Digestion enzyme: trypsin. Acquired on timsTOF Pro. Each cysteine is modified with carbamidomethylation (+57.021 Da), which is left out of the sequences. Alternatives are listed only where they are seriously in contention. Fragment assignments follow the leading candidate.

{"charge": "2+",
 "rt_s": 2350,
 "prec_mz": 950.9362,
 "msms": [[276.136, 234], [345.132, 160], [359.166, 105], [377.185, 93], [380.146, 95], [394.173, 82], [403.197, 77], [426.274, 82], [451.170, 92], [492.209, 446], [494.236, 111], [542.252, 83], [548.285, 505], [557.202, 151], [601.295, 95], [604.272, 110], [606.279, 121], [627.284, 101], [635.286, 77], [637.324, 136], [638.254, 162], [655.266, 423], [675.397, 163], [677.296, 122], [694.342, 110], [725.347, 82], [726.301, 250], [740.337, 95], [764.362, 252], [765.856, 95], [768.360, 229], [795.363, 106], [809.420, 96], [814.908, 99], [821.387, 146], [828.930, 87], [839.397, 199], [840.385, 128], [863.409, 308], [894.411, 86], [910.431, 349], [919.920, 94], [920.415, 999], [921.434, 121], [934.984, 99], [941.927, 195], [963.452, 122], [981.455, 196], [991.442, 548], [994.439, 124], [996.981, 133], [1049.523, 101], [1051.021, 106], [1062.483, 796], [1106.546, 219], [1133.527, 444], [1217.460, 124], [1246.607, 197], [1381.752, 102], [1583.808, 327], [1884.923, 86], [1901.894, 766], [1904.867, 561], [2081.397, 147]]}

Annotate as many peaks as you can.
548.285 y5; 920.415 y9; 991.442 y10 +A; 1062.483 y11 +A; 1133.527 y12 +A; 1246.607 y13 +L; 276.136 b2 +FQ; 377.185 b3 +T; 492.209 b4 +D; 655.266 b5 +Y; 768.360 b6 +L; 839.397 b7 +A; 910.431 b8 +A; 981.455 b9 +A; 359.166 b3-18; 638.254 b5-17; 821.387 b7-18; 963.452 b9-18; 941.927 prec-18(2+); 380.146 internal-TDY

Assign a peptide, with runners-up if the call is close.
FQTDYLAAAGADESWGAK
P(correct): 0.99

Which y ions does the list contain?
y5, y9, y10, y11, y12 and y13.

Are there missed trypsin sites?
No.